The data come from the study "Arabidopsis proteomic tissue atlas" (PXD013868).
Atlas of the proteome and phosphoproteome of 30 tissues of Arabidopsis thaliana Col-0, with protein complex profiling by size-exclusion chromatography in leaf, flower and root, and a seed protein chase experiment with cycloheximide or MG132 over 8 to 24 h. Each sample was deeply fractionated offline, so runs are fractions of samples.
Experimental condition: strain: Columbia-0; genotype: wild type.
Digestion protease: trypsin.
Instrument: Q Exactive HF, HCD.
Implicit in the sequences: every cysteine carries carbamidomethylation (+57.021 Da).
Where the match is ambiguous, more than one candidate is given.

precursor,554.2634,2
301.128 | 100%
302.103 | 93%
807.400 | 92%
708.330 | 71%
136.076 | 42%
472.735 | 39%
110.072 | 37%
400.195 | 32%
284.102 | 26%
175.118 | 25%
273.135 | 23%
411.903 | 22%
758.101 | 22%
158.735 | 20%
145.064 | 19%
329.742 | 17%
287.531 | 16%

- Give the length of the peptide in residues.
  8 amino acid residues.

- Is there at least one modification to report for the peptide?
  Nope.

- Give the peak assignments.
  y1 175.118
y5 708.330
y6 807.400
y7^2+ 472.735
b2 301.128
b3 400.195
a2 273.135
immonium H 110.072
immonium Y 136.076

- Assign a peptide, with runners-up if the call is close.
  1. YHVQEFER: firm

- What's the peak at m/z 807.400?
  The peak at m/z 807.400 is assigned to y6, which represents the last 6 residues (VQEFER), charge 1+.

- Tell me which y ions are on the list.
  y1, y5, y6 and y7.

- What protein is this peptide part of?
  Phosphatidylinositol/phosphatidylcholine transfer protein SFH13 (SFH13, Q501H5), residues 190 to 197 (not unique: other genes encoding it, 9).